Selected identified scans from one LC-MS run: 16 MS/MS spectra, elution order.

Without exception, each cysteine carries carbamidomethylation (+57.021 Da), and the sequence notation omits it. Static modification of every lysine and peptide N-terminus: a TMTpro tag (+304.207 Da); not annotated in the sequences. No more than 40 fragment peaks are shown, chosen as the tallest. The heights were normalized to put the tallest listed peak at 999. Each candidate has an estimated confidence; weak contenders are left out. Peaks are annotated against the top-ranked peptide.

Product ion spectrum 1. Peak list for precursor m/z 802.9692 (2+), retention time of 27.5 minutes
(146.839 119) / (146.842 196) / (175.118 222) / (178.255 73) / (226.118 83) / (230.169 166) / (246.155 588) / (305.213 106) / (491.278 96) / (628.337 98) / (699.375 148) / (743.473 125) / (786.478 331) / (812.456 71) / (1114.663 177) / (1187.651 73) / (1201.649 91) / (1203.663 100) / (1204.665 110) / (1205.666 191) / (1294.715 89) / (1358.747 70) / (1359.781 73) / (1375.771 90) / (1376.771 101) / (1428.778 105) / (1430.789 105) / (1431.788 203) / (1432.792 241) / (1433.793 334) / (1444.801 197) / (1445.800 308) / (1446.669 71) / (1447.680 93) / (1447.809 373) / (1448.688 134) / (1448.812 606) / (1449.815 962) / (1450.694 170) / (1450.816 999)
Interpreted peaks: y1 +R at 175.118 | y2 +A at 246.155 | y7 at 1114.663 | b2 +GE at 491.278 | b3 +H at 628.337 | b4 +A at 699.375 | b5 +L at 812.456 | b7 +KD at 1359.781 | tag ion at 305.213
Ranked matches: {"GEHALKDAR": "secure"}
Elemental formula: C57[13C]14H119N17[15N]4O20
Theoretical neutral mass: 1603.9291 Da
Precursor error: -3.3 ppm
Explained intensity: 19%
Observed mass: 1603.924 Da

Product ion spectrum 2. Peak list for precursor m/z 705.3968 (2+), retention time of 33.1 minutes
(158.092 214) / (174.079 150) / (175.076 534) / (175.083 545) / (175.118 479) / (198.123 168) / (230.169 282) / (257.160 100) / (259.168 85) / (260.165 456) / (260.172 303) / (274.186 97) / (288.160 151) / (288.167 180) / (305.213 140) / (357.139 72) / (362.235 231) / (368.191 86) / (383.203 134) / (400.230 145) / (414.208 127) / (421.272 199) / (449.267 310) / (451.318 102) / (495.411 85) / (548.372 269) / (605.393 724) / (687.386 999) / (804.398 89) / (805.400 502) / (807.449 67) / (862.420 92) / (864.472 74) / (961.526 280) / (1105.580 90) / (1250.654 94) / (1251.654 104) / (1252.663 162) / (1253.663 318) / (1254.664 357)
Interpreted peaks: y1 +K at 451.318 | y2 +P at 548.372 | y3 +G at 605.393 | y5 +SD at 807.449 | y6 +G at 864.472 | y7 +P at 961.526 | b1 +G at 362.235 | b2 +S at 449.267 | b6 at 805.400 | b7 +G at 862.420 | a2 at 421.272 | internal-PGSD at 357.139 | tag ion at 305.213
Ranked matches: {"GSPGSDGPK": "secure"}
Elemental formula: C48[13C]14H102N12[15N]4O20
Theoretical neutral mass: 1408.7807 Da
Precursor error: -1.2 ppm
Explained intensity: 32%
Observed mass: 1408.779 Da

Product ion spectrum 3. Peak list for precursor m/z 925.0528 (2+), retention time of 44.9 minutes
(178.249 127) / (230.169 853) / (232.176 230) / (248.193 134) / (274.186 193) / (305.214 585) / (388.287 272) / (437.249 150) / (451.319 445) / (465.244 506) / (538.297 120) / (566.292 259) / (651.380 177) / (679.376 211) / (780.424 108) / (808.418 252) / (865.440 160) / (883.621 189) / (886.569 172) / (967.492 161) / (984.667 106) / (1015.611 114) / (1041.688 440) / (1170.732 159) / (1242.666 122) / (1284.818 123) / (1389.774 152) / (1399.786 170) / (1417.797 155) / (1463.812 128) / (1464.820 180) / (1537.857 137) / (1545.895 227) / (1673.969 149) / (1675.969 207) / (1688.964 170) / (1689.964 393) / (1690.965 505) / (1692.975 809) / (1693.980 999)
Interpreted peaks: y1 +K at 451.319 | y2 +K at 883.621 | y3 +T at 984.667 | y4 +G at 1041.688 | y5 +E at 1170.732 | b1 +C at 465.244 | b2 +T at 566.292 | b3 +L at 679.376 | b4 +E at 808.418 | b5 +G at 865.440 | a1 at 437.249 | a2 at 538.297 | a3 at 651.380 | a4 at 780.424 | tag ion at 305.214
Ranked matches: {"CTLEGTKK": "secure"}
Elemental formula: C62[13C]21H144N14[15N]6O23S
Theoretical neutral mass: 1848.0961 Da
Precursor error: -2.7 ppm
Explained intensity: 36%
Observed mass: 1848.091 Da

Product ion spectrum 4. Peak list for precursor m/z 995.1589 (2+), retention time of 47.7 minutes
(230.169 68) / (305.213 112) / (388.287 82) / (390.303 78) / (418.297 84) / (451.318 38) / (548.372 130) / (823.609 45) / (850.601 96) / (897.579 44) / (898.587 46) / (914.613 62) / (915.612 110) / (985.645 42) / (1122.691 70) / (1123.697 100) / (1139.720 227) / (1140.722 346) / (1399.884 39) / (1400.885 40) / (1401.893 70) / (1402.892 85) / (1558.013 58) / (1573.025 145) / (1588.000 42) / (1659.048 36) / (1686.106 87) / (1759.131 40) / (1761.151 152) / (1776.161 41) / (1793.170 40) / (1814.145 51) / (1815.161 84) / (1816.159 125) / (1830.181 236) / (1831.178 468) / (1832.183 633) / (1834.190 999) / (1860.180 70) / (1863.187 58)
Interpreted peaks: y1 +K at 451.318 | y2 +P at 548.372 | y5 +PLR at 914.613 | y6 +A at 985.645 | y8 +PG at 1139.720 | b1 +L at 418.297 | b2 +K at 850.601 | y5-NH3 at 897.579 | y8-NH3 at 1122.691 | a1 at 390.303 | tag ion at 305.213 | y5-NH3 13C at 898.587
Ranked matches: {"LKPGAPLRPK": "secure"}
Elemental formula: C74[13C]21H164N18[15N]6O20
Theoretical neutral mass: 1988.3080 Da
Precursor error: -2.4 ppm
Explained intensity: 19%
Observed mass: 1988.303 Da

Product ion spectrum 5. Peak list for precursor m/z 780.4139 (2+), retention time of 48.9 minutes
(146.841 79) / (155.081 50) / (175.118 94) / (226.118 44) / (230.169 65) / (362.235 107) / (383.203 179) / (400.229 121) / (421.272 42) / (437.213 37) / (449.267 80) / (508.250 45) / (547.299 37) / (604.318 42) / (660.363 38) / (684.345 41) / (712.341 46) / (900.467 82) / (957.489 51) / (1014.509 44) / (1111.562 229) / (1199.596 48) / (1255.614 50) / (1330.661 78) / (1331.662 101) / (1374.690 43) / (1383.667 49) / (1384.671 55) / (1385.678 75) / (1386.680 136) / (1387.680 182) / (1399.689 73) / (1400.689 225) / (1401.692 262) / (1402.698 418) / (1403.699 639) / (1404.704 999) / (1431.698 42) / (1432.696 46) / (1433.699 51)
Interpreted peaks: y1 +R at 175.118 | y4 +PGA at 400.229 | y5 +F at 547.299 | y6 +G at 604.318 | y10 at 900.467 | y11 +G at 957.489 | y12 +G at 1014.509 | y13 +P at 1111.562 | b1 +G at 362.235 | b2 +S at 449.267 | b5 +PGG at 660.363 | y4-NH3 at 383.203 | a2 at 421.272 | internal-PGA at 226.118 | internal-PGGPGA at 437.213
Ranked matches: {"GSPGGPGAAGFPGAR": "secure"}
Elemental formula: C62[13C]7H107N19[15N]2O20
Theoretical neutral mass: 1558.8177 Da
Precursor error: -2.8 ppm
Explained intensity: 24%
Observed mass: 1558.813 Da

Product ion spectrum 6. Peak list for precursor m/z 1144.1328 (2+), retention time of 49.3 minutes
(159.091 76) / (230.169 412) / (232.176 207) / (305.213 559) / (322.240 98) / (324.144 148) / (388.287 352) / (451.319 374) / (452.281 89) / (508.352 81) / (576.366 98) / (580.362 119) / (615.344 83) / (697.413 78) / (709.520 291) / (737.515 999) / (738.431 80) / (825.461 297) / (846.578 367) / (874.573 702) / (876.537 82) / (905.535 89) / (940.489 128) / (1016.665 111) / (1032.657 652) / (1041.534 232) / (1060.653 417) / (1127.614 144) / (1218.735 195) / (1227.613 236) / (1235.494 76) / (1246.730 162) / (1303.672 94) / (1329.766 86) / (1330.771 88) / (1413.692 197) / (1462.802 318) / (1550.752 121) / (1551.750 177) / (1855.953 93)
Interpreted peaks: y1 +K at 451.319 | y2 +E at 580.362 | y4 +SA at 738.431 | y5 +S at 825.461 | y6 +D at 940.489 | y7 +T at 1041.534 | y8 +W at 1227.613 | y9 +W at 1413.692 | y10 +H at 1550.752 | b1 +K at 737.515 | b2 +H at 874.573 | b3 +W at 1060.653 | b4 +W at 1246.730 | b6 +TD at 1462.802 | b5-H2O at 1329.766 | a1 at 709.520 | a2 at 846.578 | a3 at 1032.657 | a4 at 1218.735 | internal-HW at 324.144 | imm W at 159.091 | tag ion at 305.213 | b5-H2O 13C at 1330.771 | y10 13C at 1551.750
Ranked matches: {"KHWWTDSSAEK": "secure"}
Elemental formula: C86[13C]21H162N20[15N]6O28
Theoretical neutral mass: 2286.2579 Da
Precursor error: -3.0 ppm
Explained intensity: 76%
Observed mass: 2286.251 Da

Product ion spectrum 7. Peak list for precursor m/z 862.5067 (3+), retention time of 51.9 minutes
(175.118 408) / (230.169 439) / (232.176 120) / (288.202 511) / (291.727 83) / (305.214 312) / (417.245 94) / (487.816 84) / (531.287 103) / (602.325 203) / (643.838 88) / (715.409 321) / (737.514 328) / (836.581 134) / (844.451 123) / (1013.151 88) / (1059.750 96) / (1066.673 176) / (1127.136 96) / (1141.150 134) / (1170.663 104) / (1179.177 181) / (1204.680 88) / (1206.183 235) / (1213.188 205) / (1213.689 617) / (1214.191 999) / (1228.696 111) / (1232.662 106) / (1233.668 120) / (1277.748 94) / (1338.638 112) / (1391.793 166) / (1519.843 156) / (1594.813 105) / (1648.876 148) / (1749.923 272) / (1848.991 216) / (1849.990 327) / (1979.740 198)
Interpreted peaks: y1 +R at 175.118 | y2 +L at 288.202 | y3 +E at 417.245 | y4 +N at 531.287 | y5 +A at 602.325 | y6 +L at 715.409 | y7 +E at 844.451 | y10 +ENK at 1519.843 | y11 +E at 1648.876 | y12 +T at 1749.923 | y13 +V at 1848.991 | b1 +K at 737.514 | b2 +V at 836.581 | b4 +TE at 1066.673 | b12-NH3^2 at 1141.150 | tag ion at 305.214 | y13 13C at 1849.990
Ranked matches: {"KVTEENKELANELR": "secure"}
Elemental formula: C94[13C]21H196N24[15N]6O35
Theoretical neutral mass: 2584.5006 Da
Precursor error: -0.9 ppm
Explained intensity: 47%
Observed mass: 2584.498 Da

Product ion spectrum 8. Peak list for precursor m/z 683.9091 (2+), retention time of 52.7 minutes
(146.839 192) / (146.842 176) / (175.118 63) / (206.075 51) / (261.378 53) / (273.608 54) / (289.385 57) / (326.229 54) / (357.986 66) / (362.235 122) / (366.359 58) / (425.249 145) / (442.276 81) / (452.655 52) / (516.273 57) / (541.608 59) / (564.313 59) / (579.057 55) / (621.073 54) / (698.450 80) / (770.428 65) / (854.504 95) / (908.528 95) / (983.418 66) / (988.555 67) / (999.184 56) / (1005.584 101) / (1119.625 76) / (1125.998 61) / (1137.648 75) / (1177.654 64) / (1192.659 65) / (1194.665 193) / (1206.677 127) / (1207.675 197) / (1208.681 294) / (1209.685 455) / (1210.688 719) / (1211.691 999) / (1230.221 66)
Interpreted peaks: y1 +R at 175.118 | y4 +PGL at 442.276 | y10 at 908.528 | y11 +P at 1005.584 | b1 +G at 362.235 | b7 at 854.504 | y4-NH3 at 425.249 | y11-NH3 at 988.555
Ranked matches: {"GPPGLAGAPGLR": "probable"}
Elemental formula: C55[13C]7H104N16[15N]2O16
Theoretical neutral mass: 1365.8053 Da
Precursor error: -1.2 ppm
Explained intensity: 14%
Observed mass: 1365.804 Da

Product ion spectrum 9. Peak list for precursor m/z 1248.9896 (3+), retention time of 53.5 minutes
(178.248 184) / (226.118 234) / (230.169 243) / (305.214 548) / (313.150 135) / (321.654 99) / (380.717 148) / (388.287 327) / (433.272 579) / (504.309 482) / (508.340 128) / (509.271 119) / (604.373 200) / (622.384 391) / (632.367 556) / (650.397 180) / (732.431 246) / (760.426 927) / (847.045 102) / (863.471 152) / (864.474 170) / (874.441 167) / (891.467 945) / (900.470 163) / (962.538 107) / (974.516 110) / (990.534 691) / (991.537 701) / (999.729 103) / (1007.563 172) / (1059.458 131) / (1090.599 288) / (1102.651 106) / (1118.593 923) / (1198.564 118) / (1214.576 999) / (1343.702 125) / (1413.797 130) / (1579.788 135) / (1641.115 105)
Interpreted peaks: y2 +GK at 508.340 | y3 +N at 622.384 | y5 +YD at 900.470 | y8 +PGC at 1214.576 | b1 +Q at 433.272 | b2 +A at 504.309 | b3 +Q at 632.367 | b4 +Q at 760.426 | b5 +M at 891.467 | b6 +V at 990.534 | b7 +Q at 1118.593 | b9 +PQ at 1343.702 | b5-NH3 at 874.441 | a3 at 604.373 | a4 at 732.431 | a5 at 863.471 | a6 at 962.538 | a7 at 1090.599 | internal-QP at 226.118 | internal-PQS at 313.150 | internal-PQSPV at 509.271 | tag ion at 305.214 | b6 13C at 991.537
Ranked matches: {"QAQQMVQPQSPVAVSQSKPGCYDNGK": "probable"}
Elemental formula: C142[13C]21H265N39[15N]6O50S2
Theoretical neutral mass: 3743.9545 Da
Precursor error: -2.0 ppm
Explained intensity: 79%
Observed mass: 3743.947 Da

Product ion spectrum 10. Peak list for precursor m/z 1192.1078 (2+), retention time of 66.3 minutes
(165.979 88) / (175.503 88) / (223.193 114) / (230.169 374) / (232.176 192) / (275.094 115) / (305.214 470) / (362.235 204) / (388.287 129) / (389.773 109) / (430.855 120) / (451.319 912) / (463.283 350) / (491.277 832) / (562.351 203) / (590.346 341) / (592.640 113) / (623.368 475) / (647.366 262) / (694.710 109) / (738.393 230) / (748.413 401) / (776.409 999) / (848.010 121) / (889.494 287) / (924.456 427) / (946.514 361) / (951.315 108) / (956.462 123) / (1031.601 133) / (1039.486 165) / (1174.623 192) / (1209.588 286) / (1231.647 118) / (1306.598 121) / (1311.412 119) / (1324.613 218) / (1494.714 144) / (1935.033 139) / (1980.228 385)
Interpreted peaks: y1 +K at 451.319 | y3 +GD at 623.368 | y4 +D at 738.393 | y6 +GE at 924.456 | y7 +D at 1039.486 | y9 +GL at 1209.588 | y10 +D at 1324.613 | y12 +GL at 1494.714 | b1 +G at 362.235 | b2 +E at 491.277 | b3 +V at 590.346 | b4 +G at 647.366 | b5 +E at 776.409 | b6 +I at 889.494 | b7 +G at 946.514 | b9 +LD at 1174.623 | b10 +G at 1231.647 | y10-H2O at 1306.598 | a2 at 463.283 | a3 at 562.351 | a5 at 748.413 | tag ion at 305.214
Ranked matches: {"GEVGEIGLDGLDGEDGDK": "secure"}
Elemental formula: C88[13C]14H165N21[15N]4O39
Theoretical neutral mass: 2382.2048 Da
Precursor error: -1.6 ppm
Explained intensity: 75%
Observed mass: 2382.201 Da

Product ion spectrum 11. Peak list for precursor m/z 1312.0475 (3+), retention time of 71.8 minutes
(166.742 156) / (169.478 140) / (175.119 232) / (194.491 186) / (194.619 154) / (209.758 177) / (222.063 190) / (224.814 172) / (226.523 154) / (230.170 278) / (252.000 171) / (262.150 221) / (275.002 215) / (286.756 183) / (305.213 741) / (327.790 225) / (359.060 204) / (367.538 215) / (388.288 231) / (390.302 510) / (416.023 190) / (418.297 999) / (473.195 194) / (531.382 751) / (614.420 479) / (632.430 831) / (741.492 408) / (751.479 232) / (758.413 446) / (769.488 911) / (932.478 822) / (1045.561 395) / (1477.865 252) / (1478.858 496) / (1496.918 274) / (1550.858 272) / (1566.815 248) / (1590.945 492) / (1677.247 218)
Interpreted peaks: y1 +R at 175.119 | y2 +S at 262.150 | y7 at 758.413 | y9 +SS at 932.478 | y10 +L at 1045.561 | y11 +K at 1477.865 | y12 +I at 1590.945 | b1 +I at 418.297 | b2 +I at 531.382 | b3 +T at 632.430 | b4 +H at 769.488 | b3-H2O at 614.420 | b4-H2O at 751.479 | a1 at 390.302 | a4 at 741.492 | tag ion at 305.213
Ranked matches: {"IITHPNFNGNTLDNDIM[Oxidation]LIKLSSPATLNSR": "probable"}
Elemental formula: C160[13C]14H287N43[15N]4O53S
Theoretical neutral mass: 3933.1279 Da
Precursor error: -1.8 ppm
Explained intensity: 64%
Observed mass: 3933.121 Da

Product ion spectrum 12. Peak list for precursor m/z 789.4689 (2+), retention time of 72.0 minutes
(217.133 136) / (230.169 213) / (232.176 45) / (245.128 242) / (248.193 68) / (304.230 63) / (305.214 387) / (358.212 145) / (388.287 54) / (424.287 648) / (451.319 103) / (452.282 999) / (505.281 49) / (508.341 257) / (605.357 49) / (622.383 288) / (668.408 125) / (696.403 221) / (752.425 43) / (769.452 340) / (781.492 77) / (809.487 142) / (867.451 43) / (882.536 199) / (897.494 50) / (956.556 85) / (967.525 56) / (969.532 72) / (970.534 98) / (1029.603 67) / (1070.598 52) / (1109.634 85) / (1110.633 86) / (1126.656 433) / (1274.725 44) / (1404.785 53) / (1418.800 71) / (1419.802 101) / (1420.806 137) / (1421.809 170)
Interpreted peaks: y1 +K at 451.319 | y2 +G at 508.341 | y3 +N at 622.383 | y4 +F at 769.452 | y5 +L at 882.536 | y6 +F at 1029.603 | y7 +P at 1126.656 | b1 +F at 452.282 | b3 +PF at 696.403 | b4 +L at 809.487 | b5 +F at 956.556 | b6 +N at 1070.598 | y3-NH3 at 605.357 | y4-NH3 at 752.425 | y7-NH3 at 1109.634 | a1 at 424.287 | a3 at 668.408 | a4 at 781.492 | internal-PF-CO at 217.133 | internal-PF at 245.128 | internal-PFL at 358.212 | internal-PFLF at 505.281 | tag ion at 305.214 | y7-NH3 13C at 1110.633
Ranked matches: {"FPFLFNGK": "probable", "FPFIFNGK": "outside chance"}
Elemental formula: C66[13C]14H118N12[15N]4O16
Theoretical neutral mass: 1576.9263 Da
Precursor error: -1.9 ppm
Explained intensity: 80%
Observed mass: 1576.923 Da

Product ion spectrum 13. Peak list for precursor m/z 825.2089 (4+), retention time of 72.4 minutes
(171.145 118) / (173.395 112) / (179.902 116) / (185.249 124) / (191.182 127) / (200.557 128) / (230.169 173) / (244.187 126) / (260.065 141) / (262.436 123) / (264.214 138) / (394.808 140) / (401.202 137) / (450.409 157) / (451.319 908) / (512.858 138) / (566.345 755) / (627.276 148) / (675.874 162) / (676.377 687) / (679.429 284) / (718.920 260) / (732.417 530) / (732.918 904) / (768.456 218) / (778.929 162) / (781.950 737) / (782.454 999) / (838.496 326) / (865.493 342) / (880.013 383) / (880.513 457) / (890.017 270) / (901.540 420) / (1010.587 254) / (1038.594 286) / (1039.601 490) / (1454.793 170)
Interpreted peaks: y1 +K at 451.319 | y2 +D at 566.345 | y3 +L at 679.429 | y5 +GE at 865.493 | b6 at 901.540 | b7 +H at 1038.594 | b10^2 +PSQ at 675.874 | b11^2 +L at 732.417 | b12^2 +V at 781.950 | b13^2 +L at 838.496 | b14-H2O^2 at 880.013 | internal-TLEG at 401.202 | b11^2 13C at 732.918 | b12^2 13C at 782.454 | b14-H2O^2 13C at 880.513
Ranked matches: {"GVQIQAHPSQLVLTLEGEDLGELDK": "probable"}
Elemental formula: C133[13C]14H243N33[15N]4O47
Theoretical neutral mass: 3296.8113 Da
Precursor error: -1.5 ppm
Explained intensity: 63%
Observed mass: 3296.806 Da

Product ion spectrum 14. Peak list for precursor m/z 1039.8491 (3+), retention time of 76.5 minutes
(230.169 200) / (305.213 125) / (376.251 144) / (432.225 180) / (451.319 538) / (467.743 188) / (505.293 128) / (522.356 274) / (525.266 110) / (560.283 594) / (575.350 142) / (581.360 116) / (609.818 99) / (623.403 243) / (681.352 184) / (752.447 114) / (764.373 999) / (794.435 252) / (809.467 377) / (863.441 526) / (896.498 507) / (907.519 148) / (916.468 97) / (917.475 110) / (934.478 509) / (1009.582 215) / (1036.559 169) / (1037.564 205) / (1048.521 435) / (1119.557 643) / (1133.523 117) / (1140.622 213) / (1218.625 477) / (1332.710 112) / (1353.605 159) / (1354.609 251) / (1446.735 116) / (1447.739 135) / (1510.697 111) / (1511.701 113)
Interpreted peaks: y5 at 575.350 | y8 +PED at 916.468 | y10 +GC at 1133.523 | y12 +GY at 1353.605 | b3 +DFN at 681.352 | b4 +L at 794.435 | b5 +L at 907.519 | b6 +E at 1036.559 | tag ion at 305.213 | y8 13C at 917.475 | b6 13C at 1037.564 | y12 13C at 1354.609
Ranked matches: {"DFNLLEQTETLGVGYGCPEDSLISR": "probable"}
Elemental formula: C129[13C]7H214N32[15N]2O47S
Theoretical neutral mass: 3116.5297 Da
Precursor error: -1.4 ppm
Explained intensity: 19%
Observed mass: 3116.525 Da
Probably co-isolated: AEGSDVANAVLDGADCIM[Oxidation]LSGETAK/3 at m/z 1040.19, with y1 at 451.319 | b2 at 505.293 | y2 at 522.356 | y3 at 623.403 | y4 at 752.447 | b5 at 764.373 | y5 at 809.467 | b6 at 863.441 | y6 at 896.498 | b7 at 934.478 | y7 at 1009.582 | b8 at 1048.521 | b9 at 1119.557 | b10 at 1218.625 | b12 at 1446.735

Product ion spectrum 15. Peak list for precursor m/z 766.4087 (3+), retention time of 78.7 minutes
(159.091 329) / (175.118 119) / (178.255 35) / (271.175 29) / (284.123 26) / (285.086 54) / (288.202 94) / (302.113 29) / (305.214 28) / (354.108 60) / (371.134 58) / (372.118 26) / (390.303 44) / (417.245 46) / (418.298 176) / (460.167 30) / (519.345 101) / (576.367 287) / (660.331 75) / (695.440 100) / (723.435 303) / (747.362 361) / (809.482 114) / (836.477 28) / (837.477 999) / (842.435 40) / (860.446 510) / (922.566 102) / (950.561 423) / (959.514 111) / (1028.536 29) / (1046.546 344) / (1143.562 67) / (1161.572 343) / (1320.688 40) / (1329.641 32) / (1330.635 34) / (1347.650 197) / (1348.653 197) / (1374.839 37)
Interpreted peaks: y1 +R at 175.118 | y2 +I at 288.202 | y3 +E at 417.245 | y5 +NE at 660.331 | y6 +S at 747.362 | y7 +L at 860.446 | y8 +V at 959.514 | y9 +S at 1046.546 | y10 +D at 1161.572 | y11 +W at 1347.650 | b1 +L at 418.298 | b2 +T at 519.345 | b3 +G at 576.367 | b4 +F at 723.435 | b5 +N at 837.477 | b6 +I at 950.561 | y2-NH3 at 271.175 | y7-H2O at 842.435 | y9-H2O at 1028.536 | y10-H2O at 1143.562 | y11-H2O at 1329.641 | y11-NH3 at 1330.635 | b9-H2O at 1320.688 | a1 at 390.303 | a4 at 695.440 | a5 at 809.482 | a6 at 922.566 | internal-WD at 302.113 | internal-SNEE at 460.167 | imm W at 159.091 | tag ion at 305.214 | y11 13C at 1348.653
Ranked matches: {"LTGFNIWDSVLSNEEIR": "secure"}
Elemental formula: C97[13C]7H162N24[15N]2O32
Theoretical neutral mass: 2296.2024 Da
Precursor error: +0.8 ppm
Explained intensity: 95%
Observed mass: 2296.204 Da

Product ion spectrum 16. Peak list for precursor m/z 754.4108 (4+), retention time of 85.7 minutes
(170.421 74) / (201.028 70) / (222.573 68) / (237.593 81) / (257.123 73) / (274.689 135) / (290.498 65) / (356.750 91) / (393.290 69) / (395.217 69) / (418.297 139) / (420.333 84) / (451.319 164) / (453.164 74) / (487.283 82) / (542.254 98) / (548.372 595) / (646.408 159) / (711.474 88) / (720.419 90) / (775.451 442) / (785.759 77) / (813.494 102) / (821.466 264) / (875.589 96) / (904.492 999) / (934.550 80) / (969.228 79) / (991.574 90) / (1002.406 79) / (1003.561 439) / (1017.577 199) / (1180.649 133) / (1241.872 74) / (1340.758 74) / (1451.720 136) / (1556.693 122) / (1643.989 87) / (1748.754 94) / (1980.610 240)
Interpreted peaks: y1 +K at 451.319 | y2 +P at 548.372 | y2^2 at 274.689 | y4 +GD at 720.419 | y5 +T at 821.466 | y6 +I at 934.550 | b1 +I at 418.297 | b3 +LD at 646.408 | b4 +E at 775.451 | b5 +E at 904.492 | b6 +V at 1003.561 | b10 at 1451.720 | internal-QQ at 257.123
Ranked matches: {"ILDEEVFEGDIQQFLITGDPK": "secure"}
Elemental formula: C125[13C]14H218N26[15N]4O43
Theoretical neutral mass: 3013.6145 Da
Precursor error: -0.1 ppm
Explained intensity: 59%
Observed mass: 3013.614 Da

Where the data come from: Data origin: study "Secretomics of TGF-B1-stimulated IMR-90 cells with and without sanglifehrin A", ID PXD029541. The analysed material came from Homo sapiens. Sample details: strain: IMR-90; material: lung fibroblast culture supernatant (secretome); method: TMT multiplexed, Orbitrap Fusion Lumos; extract: tryptic peptides. The peptides result from digestion with trypsin.